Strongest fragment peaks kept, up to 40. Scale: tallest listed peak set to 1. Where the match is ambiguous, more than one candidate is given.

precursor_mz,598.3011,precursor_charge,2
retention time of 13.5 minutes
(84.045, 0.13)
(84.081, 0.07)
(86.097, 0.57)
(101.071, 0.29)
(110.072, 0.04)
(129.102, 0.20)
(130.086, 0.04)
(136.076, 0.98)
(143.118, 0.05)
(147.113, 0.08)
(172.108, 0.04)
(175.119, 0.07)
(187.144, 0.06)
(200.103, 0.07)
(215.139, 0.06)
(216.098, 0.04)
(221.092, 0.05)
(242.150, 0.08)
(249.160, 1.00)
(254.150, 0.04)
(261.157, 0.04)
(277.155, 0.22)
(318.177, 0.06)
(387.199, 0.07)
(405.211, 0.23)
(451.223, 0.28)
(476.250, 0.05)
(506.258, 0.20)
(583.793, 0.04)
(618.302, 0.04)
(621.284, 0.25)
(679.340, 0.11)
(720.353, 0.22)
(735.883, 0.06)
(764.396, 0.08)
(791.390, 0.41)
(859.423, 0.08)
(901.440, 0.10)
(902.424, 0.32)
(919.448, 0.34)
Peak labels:
- y1, 147.113
- y2, 261.157
- y3, 318.177
- y5, 506.258
- y6, 621.284
- y7, 720.353
- y9, 919.448
- b2, 277.155
- b3, 405.211
- b4, 476.250
- b7, 791.390
- y1-H2O, 129.102
- y1-NH3, 130.086
- y9-H2O, 901.440
- y9-NH3, 902.424
- y9-H2O 2+, 451.223
- b3-H2O, 387.199
- a2, 249.160
- QA-CO internal, 172.108
- QA internal, 200.103
- IQ internal, 242.150
- Imm-Q-NH3, 84.045
- Imm-K-NH3, 84.081
- Imm-L/I, 86.097
- Imm-Q, 101.071
- Imm-Y, 136.076
Proposed peptides:
- YIQAVDTSGNK, near certain
Calculated mass: 1194.5881 Da
Explained intensity: 89%
Bonds covered: 9 of 10
Source protein: Protein O-glucosyltransferase 2 (POGLUT2, Q6UW63)
Neutral mass: 1194.588 Da
Order not shown by the fragments: Y1-I2

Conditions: Species: Homo sapiens. Sample conditions: run type: fraction series; strain: Hep3B; material: cells; health: hepatocellular carcinoma; method: Q Exactive, data-dependent LC-MS/MS; fraction: fraction 23. Fragmentation = HCD.